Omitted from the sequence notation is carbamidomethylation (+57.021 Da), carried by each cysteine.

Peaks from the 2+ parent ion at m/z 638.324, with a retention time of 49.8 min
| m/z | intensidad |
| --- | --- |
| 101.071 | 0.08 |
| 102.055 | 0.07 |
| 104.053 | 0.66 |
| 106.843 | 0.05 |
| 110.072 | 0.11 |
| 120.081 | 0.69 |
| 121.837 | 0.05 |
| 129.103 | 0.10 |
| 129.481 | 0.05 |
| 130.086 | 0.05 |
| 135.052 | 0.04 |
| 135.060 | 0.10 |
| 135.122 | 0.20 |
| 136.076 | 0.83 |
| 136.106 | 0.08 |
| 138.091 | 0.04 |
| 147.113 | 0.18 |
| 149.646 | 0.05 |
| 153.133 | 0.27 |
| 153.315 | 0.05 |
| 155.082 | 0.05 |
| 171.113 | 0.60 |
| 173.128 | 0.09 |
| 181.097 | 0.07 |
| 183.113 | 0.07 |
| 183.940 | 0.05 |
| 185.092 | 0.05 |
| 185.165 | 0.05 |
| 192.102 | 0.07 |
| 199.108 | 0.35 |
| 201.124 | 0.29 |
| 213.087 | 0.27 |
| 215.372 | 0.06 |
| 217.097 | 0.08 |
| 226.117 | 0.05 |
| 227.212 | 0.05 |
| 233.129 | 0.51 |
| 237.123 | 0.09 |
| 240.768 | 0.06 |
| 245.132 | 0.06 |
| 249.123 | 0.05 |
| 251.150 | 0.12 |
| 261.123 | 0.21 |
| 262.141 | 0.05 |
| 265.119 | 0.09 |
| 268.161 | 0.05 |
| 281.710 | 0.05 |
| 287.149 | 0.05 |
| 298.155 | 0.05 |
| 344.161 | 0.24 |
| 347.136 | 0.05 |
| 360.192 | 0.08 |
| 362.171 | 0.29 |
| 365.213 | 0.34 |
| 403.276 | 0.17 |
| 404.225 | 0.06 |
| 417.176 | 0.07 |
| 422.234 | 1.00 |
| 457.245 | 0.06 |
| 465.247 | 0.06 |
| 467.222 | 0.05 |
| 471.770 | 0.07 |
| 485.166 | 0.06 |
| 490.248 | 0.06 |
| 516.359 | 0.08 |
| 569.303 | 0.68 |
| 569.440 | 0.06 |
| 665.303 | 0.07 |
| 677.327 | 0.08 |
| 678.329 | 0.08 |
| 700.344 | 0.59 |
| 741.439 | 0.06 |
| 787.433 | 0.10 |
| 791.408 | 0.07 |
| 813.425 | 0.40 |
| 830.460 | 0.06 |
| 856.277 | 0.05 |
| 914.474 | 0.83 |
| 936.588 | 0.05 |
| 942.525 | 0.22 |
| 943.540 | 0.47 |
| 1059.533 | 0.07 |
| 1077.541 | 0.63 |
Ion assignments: 153.133 is y1, 268.161 is y2, 365.213 is y3, 422.234 is y4, 569.303 is y5, 700.344 is y6, 813.425 is y7, 914.474 is y8, 1077.541 is y9, 199.108 is b2, 362.171 is b3, 135.122 is y1-H2O, 136.106 is y1-NH3, 404.225 is y4-H2O, 1059.533 is y9-H2O, 181.097 is b2-H2O, 344.161 is b3-H2O, 171.113 is a2, 155.082 is GP internal, 185.092 is PD-CO internal, 213.087 is PD internal, 233.129 is PY-CO internal, 237.123 is YT-CO internal, 245.132 is IM internal, 261.123 is PY internal, 265.119 is YT internal, 417.176 is FGPD internal, 104.053 is imm. M, 120.081 is imm. F, 136.076 is imm. Y
What it could be:
* TPYTIMFGPDK[Label:13C(6)] (confidence 0.99)
Mods: a heavy SILAC label on K11
Chemical formula: C53[13C]6H88N12O17S
Bonds covered: 9 of 10
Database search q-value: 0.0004
Protein match: Calnexin (Canx, P35564)
Precursor neutral mass: 1274.633 Da

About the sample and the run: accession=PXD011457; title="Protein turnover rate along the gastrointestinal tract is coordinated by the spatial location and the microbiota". Sample species: Mus musculus. Sample details: treatment: germ-free. The protein sample was treated with trypsin for digestion. Ion dissociation was performed by HCD.